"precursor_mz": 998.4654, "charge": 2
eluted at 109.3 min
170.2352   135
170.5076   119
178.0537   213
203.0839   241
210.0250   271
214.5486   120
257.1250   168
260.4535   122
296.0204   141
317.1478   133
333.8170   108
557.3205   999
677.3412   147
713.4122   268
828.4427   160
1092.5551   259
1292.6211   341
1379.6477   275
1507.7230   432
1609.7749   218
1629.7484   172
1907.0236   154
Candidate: MAGQTGASAETYDGVPVWR
Estimated confidence: 0.90
Mods: none | Monoisotopic mass: 1994.9156 Da | Mass error: +0.3 ppm | Explained intensity: 63% | Backbone bonds with an ion: 8 of 18 | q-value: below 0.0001 | Source protein: Large ribosomal subunit protein uL3m (LtaPh_2900300, A0A640KS05) | Protein positions: 290-308 | Taxon: Leishmania tarentolae | Stretches of unproven order: M1-A2, G3-T5, G6-A7, A9-E10, T11-Y12, G14-V15, P16-R19
Assigned peaks: 203.0839 b2 | 257.1250 internal AGQ | 317.1478 internal TGAS | 557.3205 y4 | 713.4122 y6 | 828.4427 y7 | 1092.5551 y9 | 1292.6211 y11 | 1379.6477 y12 | 1507.7230 y14

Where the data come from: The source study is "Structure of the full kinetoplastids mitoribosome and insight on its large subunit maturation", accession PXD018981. Organisms in this study: Leishmania tarentolae and Trypanosoma cruzi cruzi. Enzymatic digestion was performed using trypsin. The experiment used Q Exactive as its mass spectrometer.